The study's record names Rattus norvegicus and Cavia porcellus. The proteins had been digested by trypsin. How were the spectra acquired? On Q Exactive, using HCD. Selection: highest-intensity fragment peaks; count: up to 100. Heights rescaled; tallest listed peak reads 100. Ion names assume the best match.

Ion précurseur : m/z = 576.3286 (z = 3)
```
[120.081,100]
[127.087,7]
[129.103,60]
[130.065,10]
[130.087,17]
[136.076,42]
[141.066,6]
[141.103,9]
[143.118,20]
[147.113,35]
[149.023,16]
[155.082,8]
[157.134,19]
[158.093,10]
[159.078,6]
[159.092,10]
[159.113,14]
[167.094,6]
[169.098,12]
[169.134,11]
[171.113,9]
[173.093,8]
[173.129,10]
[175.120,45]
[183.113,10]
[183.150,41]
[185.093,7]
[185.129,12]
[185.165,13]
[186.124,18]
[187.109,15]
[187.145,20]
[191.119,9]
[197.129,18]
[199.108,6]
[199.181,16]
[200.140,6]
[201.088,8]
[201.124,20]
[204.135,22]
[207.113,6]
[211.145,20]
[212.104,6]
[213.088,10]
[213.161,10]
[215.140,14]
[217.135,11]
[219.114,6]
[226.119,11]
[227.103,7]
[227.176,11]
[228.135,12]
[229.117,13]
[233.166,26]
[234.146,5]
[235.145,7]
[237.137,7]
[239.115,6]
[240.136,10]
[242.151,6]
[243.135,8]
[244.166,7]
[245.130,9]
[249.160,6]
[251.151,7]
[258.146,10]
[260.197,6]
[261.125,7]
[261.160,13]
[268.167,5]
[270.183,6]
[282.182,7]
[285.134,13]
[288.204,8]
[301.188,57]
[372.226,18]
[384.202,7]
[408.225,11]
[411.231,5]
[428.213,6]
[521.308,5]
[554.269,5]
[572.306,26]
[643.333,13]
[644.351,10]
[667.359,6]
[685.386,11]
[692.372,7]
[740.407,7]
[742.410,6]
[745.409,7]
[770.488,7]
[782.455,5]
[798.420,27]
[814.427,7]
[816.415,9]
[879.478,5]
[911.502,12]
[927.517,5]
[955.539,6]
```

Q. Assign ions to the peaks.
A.
| m/z | ion |
|---|---|
| 120.081 | immonium F |
| 129.103 | y1-H2O |
| 130.087 | y1-NH3 |
| 147.113 | y1 |
| 186.124 | y2-H2O |
| 187.109 | y2-NH3 |
| 204.135 | y2 |
| 226.119 | internal APG |
| 233.166 | a2 |
| 261.160 | b2 |
| 282.182 | internal PIA |
| 301.188 | y3 |
| 372.226 | y4 |
| 384.202 | internal VFH |
| 572.306 | y6 |
| 644.351 | b5 |
| 685.386 | y7 |
| 745.409 | b6 |
| 782.455 | y8 |
| 814.427 | b7-H2O |
| 927.517 | b8-H2O |

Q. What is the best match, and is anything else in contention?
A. LFVFHTSLPIAEAPGK [99%]

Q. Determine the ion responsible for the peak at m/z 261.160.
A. Identity of m/z 261.160: b2 - the first 2 residues (LF), charge 1+.